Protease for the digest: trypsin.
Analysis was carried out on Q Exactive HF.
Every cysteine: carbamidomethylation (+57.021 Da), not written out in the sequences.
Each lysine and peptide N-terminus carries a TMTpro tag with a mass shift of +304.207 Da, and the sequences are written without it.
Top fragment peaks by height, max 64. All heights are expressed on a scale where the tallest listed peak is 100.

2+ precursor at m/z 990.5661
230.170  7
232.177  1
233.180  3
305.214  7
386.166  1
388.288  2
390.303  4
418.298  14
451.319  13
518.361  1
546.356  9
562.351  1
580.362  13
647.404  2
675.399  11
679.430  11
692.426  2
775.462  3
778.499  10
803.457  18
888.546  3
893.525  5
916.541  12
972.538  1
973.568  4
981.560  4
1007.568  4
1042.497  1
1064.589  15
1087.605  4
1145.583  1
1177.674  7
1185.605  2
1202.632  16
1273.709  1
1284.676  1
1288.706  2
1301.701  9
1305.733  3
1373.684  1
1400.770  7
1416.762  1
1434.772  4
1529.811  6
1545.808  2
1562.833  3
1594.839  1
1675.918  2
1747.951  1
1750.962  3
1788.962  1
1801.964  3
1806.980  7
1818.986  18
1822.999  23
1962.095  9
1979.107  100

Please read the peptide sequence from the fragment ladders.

Taking the precursor at m/z 990.5661 with its charge of 2+, we get a neutral mass of 1979.118 Da.

For the y series, read from the C-terminus and start from water plus a proton (19.018):
y1 451.319: +432.301 = K(+304.21)
y2 580.362: +129.043 = E
y3 679.430: +99.068 = V
y4 778.499: +99.069 = V
y5 893.525: +115.026 = D
y6 1007.568: +114.043 = N
y7 1064.589: +57.021 = G
y8 1177.674: +113.085 = L/I
y9 1305.733: +128.059 = Q
y10 1434.772: +129.039 = E
y11 1562.833: +128.061 = Q
Interval from the last y ion to the full peptide (MH+): 417.29 = L/I with the terminal +304.21

b ladder as read from the N-terminus, with a proton (1.007) as the base:
b1 418.298: +417.291 = L/I with the terminal +304.21
b2 546.356: +128.058 = Q
b3 675.399: +129.043 = E
b4 803.457: +128.058 = Q
b5 916.541: +113.084 = L/I
b6 973.568: +57.027 = G
b7 1087.605: +114.037 = N
b8 1202.632: +115.027 = D
b9 1301.701: +99.069 = V
b10 1400.770: +99.069 = V
b11 1529.811: +129.041 = E
Remainder from the last b ion to MH+ minus water: 432.30 = K(+304.21)

Assigned peptide LQEQLGNDVVEK, theoretical mass 1979.118 Da. The steps do not tell L from I, so the letters chosen there are not shown by the ladders.

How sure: very high
Peak labels: [(305.21, "cleaved tag"), (386.17, "QEQ internal"), (390.30, "a1"), (418.30, "b1"), (451.32, "y1"), (518.36, "a2"), (546.36, "b2"), (562.35, "y2-H2O"), (580.36, "y2"), (647.40, "a3"), (675.40, "b3"), (679.43, "y3"), (775.46, "a4"), (778.50, "y4"), (803.46, "b4"), (888.55, "a5"), (893.53, "y5"), (916.54, "b5"), (973.57, "b6"), (981.56, "parent-H2O++"), (1007.57, "y6"), (1064.59, "y7"), (1087.61, "b7"), (1177.67, "y8"), (1185.61, "b8-NH3"), (1202.63, "b8"), (1273.71, "a9"), (1284.68, "b9-NH3"), (1288.71, "y9-NH3"), (1301.70, "b9"), (1305.73, "y9"), (1400.77, "b10"), (1416.76, "y10-H2O"), (1434.77, "y10"), (1529.81, "b11"), (1545.81, "y11-NH3"), (1562.83, "y11")]